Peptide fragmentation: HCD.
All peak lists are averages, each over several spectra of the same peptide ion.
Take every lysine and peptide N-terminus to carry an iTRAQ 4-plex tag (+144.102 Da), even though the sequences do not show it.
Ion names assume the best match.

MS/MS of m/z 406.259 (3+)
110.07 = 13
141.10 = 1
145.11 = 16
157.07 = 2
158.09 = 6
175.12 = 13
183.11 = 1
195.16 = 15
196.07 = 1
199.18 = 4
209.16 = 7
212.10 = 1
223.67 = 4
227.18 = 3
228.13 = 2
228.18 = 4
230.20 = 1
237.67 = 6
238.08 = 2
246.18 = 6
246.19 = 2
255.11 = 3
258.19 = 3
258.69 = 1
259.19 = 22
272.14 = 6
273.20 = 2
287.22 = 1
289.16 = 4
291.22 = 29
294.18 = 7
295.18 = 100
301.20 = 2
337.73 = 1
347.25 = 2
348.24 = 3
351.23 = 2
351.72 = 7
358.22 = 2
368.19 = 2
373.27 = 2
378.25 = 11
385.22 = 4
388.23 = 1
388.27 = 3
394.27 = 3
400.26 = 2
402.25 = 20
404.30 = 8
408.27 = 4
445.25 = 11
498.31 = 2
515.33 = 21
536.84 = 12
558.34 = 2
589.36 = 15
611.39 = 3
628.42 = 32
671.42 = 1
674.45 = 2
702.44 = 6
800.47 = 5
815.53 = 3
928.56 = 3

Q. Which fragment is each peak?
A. 175.12 -> y_1 +R | 289.16 -> y_2 +N | 402.25 -> y_3 +L | 515.33 -> y_4 +L | 628.42 -> y_5 +L | 800.47 -> y_7 +GD | 209.16 -> b_1^2 +K | 237.67 -> b_2^2 +G | 589.36 -> b_3 +D | 295.18 -> b_3^2 | 702.44 -> b_4 +L | 351.72 -> b_4^2 | 815.53 -> b_5 +L | 408.27 -> b_5^2 | 158.09 -> y_1-NH3 | 272.14 -> y_2-NH3 | 385.22 -> y_3-NH3 | 498.31 -> y_4-NH3 | 611.39 -> y_5-NH3 | 674.45 -> a_4 | 400.26 -> precursor-H2O^3 | 199.18 -> LL-CO internal | 227.18 -> LL internal | 228.13 -> LN internal | 145.11 -> whole tag

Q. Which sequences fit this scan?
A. KGDLLLNR
Confidence in the match: 99%

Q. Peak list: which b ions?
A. b1, b2, b3, b4 and b5.

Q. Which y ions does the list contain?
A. y1, y2, y3, y4, y5 and y7.

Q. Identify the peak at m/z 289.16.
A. m/z 289.16 = y_2; the last 2 residues (NR), charge 1+.